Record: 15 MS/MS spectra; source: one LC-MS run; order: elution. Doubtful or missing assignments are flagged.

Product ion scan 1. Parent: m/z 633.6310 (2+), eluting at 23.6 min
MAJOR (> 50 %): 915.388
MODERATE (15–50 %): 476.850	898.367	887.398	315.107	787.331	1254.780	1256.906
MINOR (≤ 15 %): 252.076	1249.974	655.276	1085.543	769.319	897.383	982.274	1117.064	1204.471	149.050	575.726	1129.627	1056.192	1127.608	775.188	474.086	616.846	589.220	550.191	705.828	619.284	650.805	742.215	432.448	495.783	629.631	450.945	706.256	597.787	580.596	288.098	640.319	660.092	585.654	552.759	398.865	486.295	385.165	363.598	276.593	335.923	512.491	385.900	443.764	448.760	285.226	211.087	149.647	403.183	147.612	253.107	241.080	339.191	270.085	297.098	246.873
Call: no confident match

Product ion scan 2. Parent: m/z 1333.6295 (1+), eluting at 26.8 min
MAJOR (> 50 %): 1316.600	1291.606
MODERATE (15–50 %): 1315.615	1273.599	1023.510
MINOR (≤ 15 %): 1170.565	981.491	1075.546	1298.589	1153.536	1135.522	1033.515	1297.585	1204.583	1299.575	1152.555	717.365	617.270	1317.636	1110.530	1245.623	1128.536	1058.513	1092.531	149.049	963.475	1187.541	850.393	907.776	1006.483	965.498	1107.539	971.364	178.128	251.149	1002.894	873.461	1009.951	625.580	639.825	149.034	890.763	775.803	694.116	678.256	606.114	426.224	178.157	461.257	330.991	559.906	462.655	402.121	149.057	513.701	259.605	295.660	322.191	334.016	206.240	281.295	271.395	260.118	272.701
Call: EEMARHLREY, 99%
Modified residues: none; Share of listed intensity explained: 40%; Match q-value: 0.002
Annotated peaks: 251.149 = HL internal, 617.270 = b5+, 717.365 = y5+, 850.393 = b7-NH3+, 873.461 = y6+, 1006.483 = b8-NH3+, 1023.510 = b8+, 1058.513 = y8-NH3+, 1075.546 = y8+, 1135.522 = b9-NH3+, 1152.555 = b9+, 1204.583 = y9+, 1315.615 = p-H2O+, 1316.600 = p-NH3+

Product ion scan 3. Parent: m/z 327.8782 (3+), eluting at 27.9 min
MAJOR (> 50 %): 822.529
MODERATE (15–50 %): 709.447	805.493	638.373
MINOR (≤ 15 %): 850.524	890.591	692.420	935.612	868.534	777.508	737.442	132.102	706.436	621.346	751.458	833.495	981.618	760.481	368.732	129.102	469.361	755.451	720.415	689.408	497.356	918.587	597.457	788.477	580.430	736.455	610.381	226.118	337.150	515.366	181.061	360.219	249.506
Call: (pyro)-QNKKRVLL, 90%
Modified residues: cyclisation to pyroglutamate on the N-terminus; Share of listed intensity explained: 62%; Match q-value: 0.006; From protein: Small ribosomal subunit protein uS17 (RPS11, P62280); Organism: Homo sapiens
Annotated peaks: 132.102 = y1+, 337.150 = b3-NH3+, 360.219 = b6-H2O++, 610.381 = a5+, 621.346 = b5-NH3+, 638.373 = b5+, 709.447 = a6+, 720.415 = b6-NH3+, 737.442 = b6+, 822.529 = a7+, 833.495 = b7-NH3+, 850.524 = b7+, 981.618 = p+

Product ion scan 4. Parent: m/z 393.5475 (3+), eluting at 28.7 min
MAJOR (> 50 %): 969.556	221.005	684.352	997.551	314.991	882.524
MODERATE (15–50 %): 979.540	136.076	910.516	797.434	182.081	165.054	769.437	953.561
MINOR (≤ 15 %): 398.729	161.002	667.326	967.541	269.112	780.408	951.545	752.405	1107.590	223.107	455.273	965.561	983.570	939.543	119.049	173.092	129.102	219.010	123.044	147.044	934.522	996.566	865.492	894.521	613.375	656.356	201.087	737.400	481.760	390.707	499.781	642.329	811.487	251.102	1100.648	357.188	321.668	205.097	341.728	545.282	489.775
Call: AERNGRIISY, 99%
Modified residues: none; Share of listed intensity explained: 64%; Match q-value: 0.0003; From protein: Receptor-type tyrosine-protein phosphatase F (PTPRF, P10586); Organism: Homo sapiens
Annotated peaks: 136.076 = immonium Y, 173.092 = a2+, 182.081 = y1+, 201.087 = b2+, 251.102 = y2-H2O+, 269.112 = y2+, 357.188 = b3+, 390.707 = b7-NH3++, 489.775 = y8++, 656.356 = a6+, 667.326 = b6-NH3+, 684.352 = b6+, 769.437 = a7+, 780.408 = b7-NH3+, 797.434 = b7+, 882.524 = a8+, 910.516 = b8+, 969.556 = a9+, 979.540 = b9-H2O+, 997.551 = b9+, 1107.590 = y9+

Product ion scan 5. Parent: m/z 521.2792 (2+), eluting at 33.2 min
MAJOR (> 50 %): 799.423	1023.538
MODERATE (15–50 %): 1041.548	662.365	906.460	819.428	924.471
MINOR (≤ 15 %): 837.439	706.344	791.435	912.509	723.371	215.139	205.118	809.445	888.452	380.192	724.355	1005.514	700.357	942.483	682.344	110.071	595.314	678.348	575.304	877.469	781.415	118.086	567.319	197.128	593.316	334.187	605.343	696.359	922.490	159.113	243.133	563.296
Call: ELHGRMISV, 99%
Modified residues: none; Share of listed intensity explained: 72%; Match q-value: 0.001; From protein: Scaffold attachment factor B2 (SAFB2, Q14151); Organism: Homo sapiens
Annotated peaks: 110.071 = immonium H, 118.086 = y1+, 205.118 = y2+, 215.139 = a2+, 243.133 = b2+, 380.192 = b3+, 575.304 = b5-H2O+, 593.316 = b5+, 605.343 = y5+, 662.365 = y6+, 696.359 = a6+, 706.344 = b6-H2O+, 724.355 = b6+, 781.415 = y7-H2O+, 799.423 = y7+, 809.445 = a7+, 819.428 = b7-H2O+, 837.439 = b7+, 906.460 = b8-H2O+, 912.509 = y8+, 924.471 = b8+, 1041.548 = p+

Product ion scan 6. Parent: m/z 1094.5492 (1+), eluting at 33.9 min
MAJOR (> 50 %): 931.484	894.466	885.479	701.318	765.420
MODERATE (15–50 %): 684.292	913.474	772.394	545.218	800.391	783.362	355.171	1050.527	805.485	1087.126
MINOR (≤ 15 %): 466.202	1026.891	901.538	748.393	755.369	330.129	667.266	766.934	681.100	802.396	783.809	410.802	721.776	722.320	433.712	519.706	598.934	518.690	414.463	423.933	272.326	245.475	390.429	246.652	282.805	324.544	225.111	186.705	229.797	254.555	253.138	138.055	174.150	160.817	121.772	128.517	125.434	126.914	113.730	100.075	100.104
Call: AEENTRVLY, 99%
Modified residues: none; Share of listed intensity explained: 44%; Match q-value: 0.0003; From protein: Ubiquitin carboxyl-terminal hydrolase 16 (USP16, Q9Y5T5); Organism: Homo sapiens
Annotated peaks: 330.129 = b3+, 545.218 = b5+, 684.292 = b6-NH3+, 701.318 = b6+, 748.393 = y6-NH3+, 765.420 = y6+, 772.394 = a7+, 783.362 = b7-NH3+, 800.391 = b7+, 885.479 = a8+, 894.466 = y7+, 913.474 = b8+

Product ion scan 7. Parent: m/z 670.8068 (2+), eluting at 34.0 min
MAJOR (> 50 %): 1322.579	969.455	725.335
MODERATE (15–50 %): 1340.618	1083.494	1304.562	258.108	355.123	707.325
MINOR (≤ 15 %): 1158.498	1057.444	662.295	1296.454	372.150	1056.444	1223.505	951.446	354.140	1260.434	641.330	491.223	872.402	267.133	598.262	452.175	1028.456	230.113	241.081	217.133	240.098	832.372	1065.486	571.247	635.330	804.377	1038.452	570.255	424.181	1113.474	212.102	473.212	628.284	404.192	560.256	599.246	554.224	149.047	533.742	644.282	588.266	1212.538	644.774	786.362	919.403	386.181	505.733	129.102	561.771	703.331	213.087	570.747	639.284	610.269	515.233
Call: QENPFPHSHTF, 99%
Modified residues: none; Share of listed intensity explained: 58%; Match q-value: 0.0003; From protein: A-kinase anchor protein 11 (AKAP11, Q9UKA4); Organism: Homo sapiens
Annotated peaks: 212.102 = NP internal, 230.113 = a2+, 240.098 = b2-H2O+, 241.081 = b2-NH3+, 258.108 = b2+, 267.133 = y2+, 354.140 = b3-H2O+, 355.123 = b3-NH3+, 372.150 = b3+, 386.181 = y3-H2O+, 404.192 = y3+, 452.175 = b4-NH3+, 473.212 = y4-H2O+, 491.223 = y4+, 533.742 = y9-NH3++, 560.256 = PHSHT internal, 588.266 = b10++, 598.262 = b5-H2O+, 599.246 = b5-NH3+, 610.269 = y5-H2O+, 628.284 = y5+, 662.295 = p-NH3++, 703.331 = PFPHSH internal, 707.325 = y6-H2O+, 725.335 = y6+, 832.372 = b7-H2O+, 872.402 = y7+, 919.403 = b8-H2O+, 951.446 = y8-H2O+, 969.455 = y8+, 1057.444 = b9-NH3+, 1065.486 = y9-H2O+, 1083.494 = y9+, 1158.498 = b10-NH3+, 1212.538 = y10+

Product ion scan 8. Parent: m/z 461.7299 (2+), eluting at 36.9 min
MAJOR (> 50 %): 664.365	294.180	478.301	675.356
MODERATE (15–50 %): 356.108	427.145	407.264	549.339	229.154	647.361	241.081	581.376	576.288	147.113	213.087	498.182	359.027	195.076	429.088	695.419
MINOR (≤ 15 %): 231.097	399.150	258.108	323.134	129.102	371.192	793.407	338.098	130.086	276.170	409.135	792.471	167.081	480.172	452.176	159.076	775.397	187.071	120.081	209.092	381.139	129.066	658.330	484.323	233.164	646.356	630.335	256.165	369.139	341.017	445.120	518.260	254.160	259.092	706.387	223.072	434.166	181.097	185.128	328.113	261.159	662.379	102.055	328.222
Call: EEDAALFK, 99%
Modified residues: none; Share of listed intensity explained: 59%; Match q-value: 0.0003; From protein: Interferon regulatory factor 4 (IRF4, Q15306); Organism: Homo sapiens
Annotated peaks: 102.055 = a1+, 120.081 = immonium F, 129.102 = y1-H2O+, 130.086 = y1-NH3+, 147.113 = y1+, 159.076 = DA-CO internal, 185.128 = AL internal, 187.071 = DA internal, 231.097 = a2+, 233.164 = LF-CO internal, 241.081 = b2-H2O+, 256.165 = AAL internal, 258.108 = DAA internal, 259.092 = b2+, 261.159 = LF internal, 276.170 = y2-H2O+, 294.180 = y2+, 356.108 = b3-H2O+, 371.192 = DAAL internal, 407.264 = y3+, 427.145 = b4-H2O+, 478.301 = y4+, 498.182 = b5-H2O+, 549.339 = y5+, 646.356 = y6-H2O+, 664.365 = y6+, 775.397 = y7-H2O+, 793.407 = y7+

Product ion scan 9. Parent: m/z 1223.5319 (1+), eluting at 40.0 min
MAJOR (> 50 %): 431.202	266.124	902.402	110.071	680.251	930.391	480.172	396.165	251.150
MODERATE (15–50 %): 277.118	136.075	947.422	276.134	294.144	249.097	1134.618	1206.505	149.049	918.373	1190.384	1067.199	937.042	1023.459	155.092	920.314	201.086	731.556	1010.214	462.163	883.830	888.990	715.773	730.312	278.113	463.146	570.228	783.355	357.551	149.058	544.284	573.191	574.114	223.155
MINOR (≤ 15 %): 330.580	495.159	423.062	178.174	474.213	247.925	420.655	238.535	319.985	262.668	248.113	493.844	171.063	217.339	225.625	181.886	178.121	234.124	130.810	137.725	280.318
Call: AEYNSDLHQF, 90%
Modified residues: none; Share of listed intensity explained: 36%; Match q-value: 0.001; From protein: Mitotic checkpoint serine/threonine-protein kinase BUB1 (BUB1, O43683); Organism: Homo sapiens
Annotated peaks: 110.071 = immonium H, 136.075 = immonium Y, 201.086 = b2+, 276.134 = y2-H2O+, 294.144 = y2+, 431.202 = y3+, 480.172 = YNSD internal, 544.284 = y4+, 680.251 = b6+, 902.402 = a8+, 930.391 = b8+, 1023.459 = y8+, 1206.505 = p-NH3+

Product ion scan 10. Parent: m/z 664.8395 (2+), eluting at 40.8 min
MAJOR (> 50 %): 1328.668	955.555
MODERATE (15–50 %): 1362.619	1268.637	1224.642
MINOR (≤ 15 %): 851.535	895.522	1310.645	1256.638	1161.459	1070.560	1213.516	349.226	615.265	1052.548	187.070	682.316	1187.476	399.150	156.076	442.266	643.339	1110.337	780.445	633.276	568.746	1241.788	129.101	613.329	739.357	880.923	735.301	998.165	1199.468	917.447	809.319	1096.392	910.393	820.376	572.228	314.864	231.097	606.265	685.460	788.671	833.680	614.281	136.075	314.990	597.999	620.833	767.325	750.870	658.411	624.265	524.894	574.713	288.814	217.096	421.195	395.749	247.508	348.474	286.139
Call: none found

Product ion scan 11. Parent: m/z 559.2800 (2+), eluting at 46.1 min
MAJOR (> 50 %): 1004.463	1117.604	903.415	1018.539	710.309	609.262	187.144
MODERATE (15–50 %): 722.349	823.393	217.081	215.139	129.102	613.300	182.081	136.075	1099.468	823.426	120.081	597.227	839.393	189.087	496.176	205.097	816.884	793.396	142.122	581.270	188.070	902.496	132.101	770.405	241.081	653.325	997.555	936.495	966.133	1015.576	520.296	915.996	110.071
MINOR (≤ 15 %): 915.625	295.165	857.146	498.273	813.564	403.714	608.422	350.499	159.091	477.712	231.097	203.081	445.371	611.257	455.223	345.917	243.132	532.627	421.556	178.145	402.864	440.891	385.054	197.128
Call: none found

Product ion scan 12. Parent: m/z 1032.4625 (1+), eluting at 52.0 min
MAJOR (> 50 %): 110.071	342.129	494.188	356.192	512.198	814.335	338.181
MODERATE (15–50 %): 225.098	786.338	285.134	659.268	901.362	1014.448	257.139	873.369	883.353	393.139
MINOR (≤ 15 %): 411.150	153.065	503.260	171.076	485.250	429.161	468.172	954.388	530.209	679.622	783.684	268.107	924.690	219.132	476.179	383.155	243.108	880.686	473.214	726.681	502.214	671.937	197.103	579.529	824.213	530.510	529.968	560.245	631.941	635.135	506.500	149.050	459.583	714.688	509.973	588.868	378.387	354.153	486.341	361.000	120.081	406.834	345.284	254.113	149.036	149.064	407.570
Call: (pyro)-QETSTFHSL, 99%
Modified residues: cyclisation to pyroglutamate on the N-terminus; Share of listed intensity explained: 69%; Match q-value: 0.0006; From protein: Tripartite motif-containing protein 64B (TRIM64B, A6NI03); Organism: Homo sapiens
Annotated peaks: 110.071 = immonium H, 120.081 = immonium F, 197.103 = HS-CO internal, 219.132 = y2+, 225.098 = HS internal, 257.139 = FH-CO internal, 285.134 = FH internal, 338.181 = y3-H2O+, 342.129 = b3+, 356.192 = y3+, 411.150 = b4-H2O+, 429.161 = b4+, 473.214 = STFH internal, 485.250 = y4-H2O+, 502.214 = a5+, 503.260 = y4+, 512.198 = b5-H2O+, 530.209 = b5+, 659.268 = b6-H2O+, 786.338 = a7+, 814.335 = b7+, 873.369 = a8+, 883.353 = b8-H2O+, 901.362 = b8+, 1014.448 = p-H2O+

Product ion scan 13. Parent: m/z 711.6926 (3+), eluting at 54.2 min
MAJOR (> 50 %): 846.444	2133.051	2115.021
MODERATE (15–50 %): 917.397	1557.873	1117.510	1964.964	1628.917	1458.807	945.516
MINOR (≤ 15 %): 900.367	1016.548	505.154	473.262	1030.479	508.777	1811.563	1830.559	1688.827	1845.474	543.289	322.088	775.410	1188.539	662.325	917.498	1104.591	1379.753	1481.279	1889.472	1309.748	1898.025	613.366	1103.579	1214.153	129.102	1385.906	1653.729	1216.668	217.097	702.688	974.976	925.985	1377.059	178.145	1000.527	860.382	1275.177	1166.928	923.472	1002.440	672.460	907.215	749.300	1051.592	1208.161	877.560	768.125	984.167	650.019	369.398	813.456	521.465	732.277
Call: GCQIHYSQLSAILPGLSRCS, 60% or none of these, 40%
Annotated peaks: 473.262 = y9++, 508.777 = y10++, 543.289 = y11-H2O++, 900.367 = b8-NH3+, 917.397 = b8+, 945.516 = y9+, 1016.548 = y10+, 1030.479 = b9+, 1103.579 = y11+, 1104.591 = y11+ iso1, 1117.510 = b10+, 1188.539 = b11+, 1216.668 = y12+, 2133.051 = p+

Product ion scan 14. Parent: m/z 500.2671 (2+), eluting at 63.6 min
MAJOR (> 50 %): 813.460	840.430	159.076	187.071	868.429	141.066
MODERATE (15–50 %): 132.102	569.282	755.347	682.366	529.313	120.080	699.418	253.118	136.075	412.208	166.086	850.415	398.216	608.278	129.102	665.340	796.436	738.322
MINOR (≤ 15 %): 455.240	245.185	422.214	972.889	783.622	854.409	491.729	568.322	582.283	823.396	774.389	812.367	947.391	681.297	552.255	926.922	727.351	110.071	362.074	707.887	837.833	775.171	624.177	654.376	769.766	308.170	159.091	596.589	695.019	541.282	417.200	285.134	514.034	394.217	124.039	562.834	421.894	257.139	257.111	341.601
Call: GENGIHFLL, 95%
Modified residues: none; Share of listed intensity explained: 56%; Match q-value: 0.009; From protein: G-rich sequence factor 1 (GRSF1, Q12849); Organism: Homo sapiens
Annotated peaks: 110.071 = immonium H, 120.080 = immonium F, 132.102 = y1+, 159.076 = a2+, 187.071 = b2+, 245.185 = y2+, 257.139 = HF-CO internal, 285.134 = HF internal, 308.170 = GIH internal, 398.216 = IHF internal, 422.214 = NGIH internal, 455.240 = GIHF internal, 529.313 = y4+, 608.278 = b6+, 699.418 = y6+, 727.351 = a7+, 738.322 = b7-NH3+, 755.347 = b7+, 796.436 = y7-NH3+, 813.460 = y7+, 840.430 = a8+, 850.415 = b8-H2O+, 868.429 = b8+

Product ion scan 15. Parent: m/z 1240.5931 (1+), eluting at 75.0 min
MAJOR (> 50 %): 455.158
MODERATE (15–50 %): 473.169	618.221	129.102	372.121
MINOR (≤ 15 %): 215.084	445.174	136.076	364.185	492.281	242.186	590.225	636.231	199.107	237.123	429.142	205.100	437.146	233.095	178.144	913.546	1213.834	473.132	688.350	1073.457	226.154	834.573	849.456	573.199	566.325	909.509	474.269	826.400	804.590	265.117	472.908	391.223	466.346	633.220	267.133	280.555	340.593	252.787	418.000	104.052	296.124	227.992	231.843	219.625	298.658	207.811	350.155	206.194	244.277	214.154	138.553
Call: (pyro)-QEMTYLKPTF, 99%
Modified residues: cyclisation to pyroglutamate on the N-terminus; Share of listed intensity explained: 34%; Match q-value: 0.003; From protein: Ras guanyl-releasing protein 3 (RASGRP3, Q8IV61); Organism: Homo sapiens
Annotated peaks: 104.052 = immonium M, 136.076 = immonium Y, 267.133 = y2+, 364.185 = y3+, 372.121 = b3+, 445.174 = a4+, 473.169 = b4+, 474.269 = y4-H2O+, 492.281 = y4+, 618.221 = b5-H2O+, 636.231 = b5+

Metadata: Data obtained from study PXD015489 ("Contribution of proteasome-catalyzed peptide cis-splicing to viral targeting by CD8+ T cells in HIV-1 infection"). The specimen is from Homo sapiens. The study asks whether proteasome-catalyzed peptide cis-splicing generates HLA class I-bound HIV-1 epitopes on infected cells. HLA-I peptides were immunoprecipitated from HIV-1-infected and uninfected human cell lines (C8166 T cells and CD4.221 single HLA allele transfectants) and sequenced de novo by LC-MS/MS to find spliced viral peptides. Cells lysed, HLA-I complexes immunoprecipitated with W6/32, peptides acid-eluted, RP-HPLC fractionated (odd/even pools without beta2-microglobulin), label-free LC-MS/MS on Orbitrap Fusion Lumos with de novo sequencing. Experimental condition: strain: C8166; material: T cell line cells; treatment: HIV-1 IIIB infection; extract: HLA class I-bound peptides (W6/32 immunoprecipitation). Keep in mind that nobody digested this sample with a protease before measuring it. Instrument used: Orbitrap Fusion Lumos.